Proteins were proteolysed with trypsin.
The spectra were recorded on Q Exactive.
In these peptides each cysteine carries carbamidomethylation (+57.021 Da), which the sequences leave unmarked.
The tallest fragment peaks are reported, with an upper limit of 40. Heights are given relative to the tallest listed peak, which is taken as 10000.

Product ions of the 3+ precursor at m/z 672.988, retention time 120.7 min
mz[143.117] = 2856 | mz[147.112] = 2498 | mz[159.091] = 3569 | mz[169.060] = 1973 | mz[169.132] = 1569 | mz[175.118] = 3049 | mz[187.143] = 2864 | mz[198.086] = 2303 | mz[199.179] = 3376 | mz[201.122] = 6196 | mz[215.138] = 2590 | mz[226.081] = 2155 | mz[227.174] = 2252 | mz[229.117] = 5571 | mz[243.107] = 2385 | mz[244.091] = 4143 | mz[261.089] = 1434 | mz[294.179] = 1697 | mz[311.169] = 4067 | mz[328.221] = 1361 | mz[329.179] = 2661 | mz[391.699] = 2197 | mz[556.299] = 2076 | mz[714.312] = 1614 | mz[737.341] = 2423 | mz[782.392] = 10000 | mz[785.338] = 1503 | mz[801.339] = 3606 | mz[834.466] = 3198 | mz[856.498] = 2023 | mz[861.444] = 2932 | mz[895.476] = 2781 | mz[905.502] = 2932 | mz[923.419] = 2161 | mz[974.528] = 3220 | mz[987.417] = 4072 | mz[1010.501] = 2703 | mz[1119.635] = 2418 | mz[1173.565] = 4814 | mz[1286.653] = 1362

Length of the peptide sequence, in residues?
The peptide has 16 residues.

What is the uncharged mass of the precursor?
Taking the proton mass 1.00728 off the m/z and then multiplying by 3 gives 2015.942 Da.

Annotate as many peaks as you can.
y1	175.118
a2	201.122
b2	229.117
y6 2+	391.699
y4	556.299
y6	782.392
y7	895.476
y8	1010.501
y9	1173.565
y10	1286.653

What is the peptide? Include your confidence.
VEMENQIYDIPEHLMR, probability 99%

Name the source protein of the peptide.
Hexokinase-2 (hk2, A0A671Y8X4), residues 105 to 120.

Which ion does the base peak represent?
The identity of the m/z 782.392 peak is y6: the last 6 residues (PEHLMR), charge 1+.

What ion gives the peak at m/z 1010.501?
m/z: 1010.501 | Ion: y8 | Description: the last 8 residues (DIPEHLMR), charge 1+